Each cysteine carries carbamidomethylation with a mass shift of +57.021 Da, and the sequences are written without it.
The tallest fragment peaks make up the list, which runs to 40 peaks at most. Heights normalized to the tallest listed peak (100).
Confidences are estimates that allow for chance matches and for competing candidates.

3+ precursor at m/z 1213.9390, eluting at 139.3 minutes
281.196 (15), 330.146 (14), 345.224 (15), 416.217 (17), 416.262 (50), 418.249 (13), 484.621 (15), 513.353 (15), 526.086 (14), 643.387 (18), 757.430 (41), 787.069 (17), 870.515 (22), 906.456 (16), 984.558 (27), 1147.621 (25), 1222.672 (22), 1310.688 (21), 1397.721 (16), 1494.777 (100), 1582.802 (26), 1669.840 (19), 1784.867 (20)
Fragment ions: 345.22 y3 | 416.22 b4 | 416.26 y4 | 643.39 y6 | 757.43 y7 | 870.52 y8 | 984.56 y9 | 1147.62 y10 | 1310.69 y11 | 1397.72 y12 | 1494.78 y13
Interpretation: VSQTPVATASGPNFSLADLDSSPSYYNINQVALGR, probable, 90%
Molecular formula: C159H247N43O55 | Monoisotopic mass: 3638.7853 Da | Matched intensity: 63% | Bonds covered: 11 of 34 | From protein: Nuclear factor 1 (LOC127354152, A0A8C4EBQ5) | Residues the ladder does not order: V1-T4, P5-S22, Q30-V31, L33-R35

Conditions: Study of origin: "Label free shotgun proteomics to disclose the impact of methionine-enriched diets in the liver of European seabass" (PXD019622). Taxon: Dicentrarchus labrax. Sample conditions: material: liver; time: 85 days of feeding. Proteins were subjected to digestion with trypsin. Analysis was carried out on Q Exactive.